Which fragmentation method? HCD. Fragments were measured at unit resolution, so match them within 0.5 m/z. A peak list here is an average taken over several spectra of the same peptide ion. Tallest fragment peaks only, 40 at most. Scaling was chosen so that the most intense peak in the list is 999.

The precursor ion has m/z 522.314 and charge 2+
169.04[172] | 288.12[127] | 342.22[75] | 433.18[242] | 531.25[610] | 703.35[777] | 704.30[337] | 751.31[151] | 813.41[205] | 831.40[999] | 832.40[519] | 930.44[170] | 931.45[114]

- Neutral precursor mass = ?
  1042.613 Da [(m/z − 1.00728) × 2].

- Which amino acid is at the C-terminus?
  Arginine (R)

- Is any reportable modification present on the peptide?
  None.

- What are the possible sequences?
  * LVQTAVGSLR (99%)

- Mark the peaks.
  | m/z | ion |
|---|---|
| 831.40 | y8 |
| 703.35 | y7 |
| 531.25 | y5 |
| 832.40 | y8 isotope |
| 704.30 | y7 isotope |
| 813.41 | y8-H2O |
| 930.44 | y9 |
| 288.12 | y2 |
| 931.45 | y9 isotope |